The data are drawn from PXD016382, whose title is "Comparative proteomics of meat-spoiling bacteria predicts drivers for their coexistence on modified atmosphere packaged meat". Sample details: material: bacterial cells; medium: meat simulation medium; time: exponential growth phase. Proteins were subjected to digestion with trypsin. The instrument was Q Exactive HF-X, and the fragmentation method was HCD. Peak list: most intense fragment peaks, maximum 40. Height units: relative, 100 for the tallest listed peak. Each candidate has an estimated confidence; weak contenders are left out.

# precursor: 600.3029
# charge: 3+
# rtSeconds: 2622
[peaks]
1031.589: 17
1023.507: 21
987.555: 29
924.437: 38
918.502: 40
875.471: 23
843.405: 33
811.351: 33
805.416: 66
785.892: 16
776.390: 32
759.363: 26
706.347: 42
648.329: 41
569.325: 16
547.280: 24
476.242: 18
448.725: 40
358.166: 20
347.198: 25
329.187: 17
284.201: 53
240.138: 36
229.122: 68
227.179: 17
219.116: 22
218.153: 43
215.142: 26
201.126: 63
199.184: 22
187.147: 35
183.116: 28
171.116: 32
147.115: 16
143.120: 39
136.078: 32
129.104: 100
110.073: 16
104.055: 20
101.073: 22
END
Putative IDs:
* LDEMGHQLVQTAEEKA (prob. 99%)
Elemental formula: C75H123N21O28S | Error: +16.7 ppm | Share of listed intensity explained: 44% | Cleavages seen: 11 of 15 | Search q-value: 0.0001 | Protein: NAD(P)H-dependent oxidoreductase (CNY62_03460, A0A1D2L2L5) | Residues: 161-176 | Order not shown by the fragments: M4-Q7, K15-A16
Peaks accounted for: 218.153 is y2, 347.198 is y3, 476.242 is y4, 547.280 is y5, 648.329 is y6, 776.390 is y7, 785.892 is y14(2+), 843.405 is y15(2+), 229.122 is b2, 358.166 is b3, 811.351 is b7, 924.437 is b8, 1023.507 is b9, 329.187 is y3-18, 759.363 is y7-17, 201.126 is a2, 101.073 is Q immonium, 104.055 is M immonium, 110.073 is H immonium